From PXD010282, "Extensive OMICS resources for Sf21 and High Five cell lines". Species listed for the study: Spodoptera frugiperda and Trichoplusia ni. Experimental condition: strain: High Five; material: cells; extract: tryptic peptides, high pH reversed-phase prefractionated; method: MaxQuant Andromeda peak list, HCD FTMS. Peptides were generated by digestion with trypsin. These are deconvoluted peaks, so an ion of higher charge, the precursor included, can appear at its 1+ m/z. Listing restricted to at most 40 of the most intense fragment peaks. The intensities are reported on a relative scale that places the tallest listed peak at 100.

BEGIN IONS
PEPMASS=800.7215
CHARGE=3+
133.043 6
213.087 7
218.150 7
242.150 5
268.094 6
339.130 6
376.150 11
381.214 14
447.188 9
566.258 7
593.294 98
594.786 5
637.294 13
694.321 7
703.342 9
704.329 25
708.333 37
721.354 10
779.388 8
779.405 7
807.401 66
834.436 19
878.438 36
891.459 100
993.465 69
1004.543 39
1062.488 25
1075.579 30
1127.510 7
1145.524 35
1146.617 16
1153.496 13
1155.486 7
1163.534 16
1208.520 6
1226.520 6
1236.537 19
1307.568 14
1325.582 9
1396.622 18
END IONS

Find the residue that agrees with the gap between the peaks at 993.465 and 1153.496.
It works out to 160.031, which fits cysteine (C) with carbamidomethylation (residue mass 160.031).

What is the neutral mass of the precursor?
Computed: 2399.143 Da. Method: (m/z − 1.00728) × 3.

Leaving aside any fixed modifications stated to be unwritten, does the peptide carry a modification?
Yes; carbamidomethylation on C11.

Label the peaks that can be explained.
- 133.043: imm. C(cam)
- 213.087: int. PD
- 218.150: y2+
- 242.150: int. LQ
- 376.150: int. PDY
- 381.214: y3+
- 447.188: int. PDYA
- 566.258: b5+
- 593.294: y5+
- 637.294: b6+
- 703.342: y6-H2O+
- 704.329: y6-NH3+
- 708.333: b7+
- 721.354: y6+
- 779.405: a8+
- 807.401: b8+
- 834.436: y7+
- 878.438: b9+
- 891.459: y8+
- 993.465: b10+
- 1004.543: y9+
- 1075.579: y10+
- 1146.617: y11+
- 1153.496: b11+
- 1236.537: b12-H2O+
- 1307.568: b13-H2O+
- 1325.582: b13+
- 1396.622: b14+

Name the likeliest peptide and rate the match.
LGEHEAAVADC(cam)TAALGLQPDYAK
ID confidence: almost certain, 99%
Lower-ranked matches: none close

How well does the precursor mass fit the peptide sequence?
The error is 0.0 ppm relative to the theoretical m/z of 800.7215.

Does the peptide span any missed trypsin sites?
The peptide contains none.

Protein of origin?
Small glutamine-rich tetratricopeptide repeat-containing protein alpha-like (LOC113499301, A0A7E5W4H2, Trichoplusia ni), residues 122 to 144.